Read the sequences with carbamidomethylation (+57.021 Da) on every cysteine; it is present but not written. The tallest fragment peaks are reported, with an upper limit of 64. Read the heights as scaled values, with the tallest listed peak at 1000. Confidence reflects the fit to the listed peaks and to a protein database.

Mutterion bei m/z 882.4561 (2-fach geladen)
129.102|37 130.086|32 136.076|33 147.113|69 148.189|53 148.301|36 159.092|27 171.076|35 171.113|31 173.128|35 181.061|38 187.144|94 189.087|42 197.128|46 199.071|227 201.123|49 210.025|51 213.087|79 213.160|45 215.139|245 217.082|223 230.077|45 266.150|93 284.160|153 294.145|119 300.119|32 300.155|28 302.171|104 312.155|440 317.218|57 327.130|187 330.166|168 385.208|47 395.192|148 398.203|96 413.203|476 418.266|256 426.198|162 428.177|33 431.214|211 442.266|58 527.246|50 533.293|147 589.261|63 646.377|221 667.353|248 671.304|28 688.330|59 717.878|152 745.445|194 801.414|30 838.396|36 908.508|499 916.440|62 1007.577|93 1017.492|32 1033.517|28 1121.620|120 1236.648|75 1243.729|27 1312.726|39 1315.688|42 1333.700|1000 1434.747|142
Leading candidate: ESITPDNVYVLDTGLK
Confidence: near certain, 99%
Elemental formula: C78H126N18O28; Precursor mass error: -0.7 ppm; Intensity explained: 83%; Bonds covered: 13 of 15; Source protein: Gelsolin-like domain-containing protein (PLOB_00030626, A0ABN8S370); Residues: 192-207; Species: Porites lobata; Neutral mass: 1762.898 Da; Order not shown by the fragments: E1-S2, G14-L15
Ions assigned:
129.102|37[y1-H2O] 130.086|32[y1-NH3] 136.076|33[immonium Y] 147.113|69[y1] 148.189|53[?] 148.301|36[?] 159.092|27[?] 171.076|35[?] 171.113|31[internal-GL] 173.128|35[internal-SI-CO] 181.061|38[?] 187.144|94[internal-IT-CO] 189.087|42[a2] 197.128|46[internal-IT-H2O] 199.071|227[b2-H2O] 201.123|49[internal-SI] 210.025|51[?] 213.087|79[internal-PD] 213.160|45[internal-VL] 215.139|245[internal-IT] 217.082|223[b2] 230.077|45[internal-DN] 266.150|93[?] 284.160|153[?] 294.145|119[?] 300.119|32[?] 300.155|28[?] 302.171|104[a3] 312.155|440[b3-H2O] 317.218|57[y3] 327.130|187[internal-PDN] 330.166|168[b3] 385.208|47[?] 395.192|148[?] 398.203|96[?] 413.203|476[b4-H2O] 418.266|256[y4] 426.198|162[internal-PDNV] 428.177|33[internal-TPDN] 431.214|211[b4] 442.266|58[?] 527.246|50[?] 533.293|147[y5] 589.261|63[internal-PDNVY] 646.377|221[y6] 667.353|248[y12++] 671.304|28[?] 688.330|59[internal-PDNVYV] 717.878|152[y13++] 745.445|194[y7] 801.414|30[?] 838.396|36[b8-H2O] 908.508|499[y8] 916.440|62[?] 1007.577|93[y9] 1017.492|32[?] 1033.517|28[?] 1121.620|120[y10] 1236.648|75[y11] 1243.729|27[?] 1312.726|39[?] 1315.688|42[y12-H2O] 1333.700|1000[y12] 1434.747|142[y13]

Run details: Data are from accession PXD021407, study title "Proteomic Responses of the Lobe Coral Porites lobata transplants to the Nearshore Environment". The sample is from Porites lobata. Experimental condition: material: coral fragment; extract: host S9 post-mitochondrial protein fraction, tryptic digest. Protease used: trypsin. Acquisition: HCD on Q Exactive.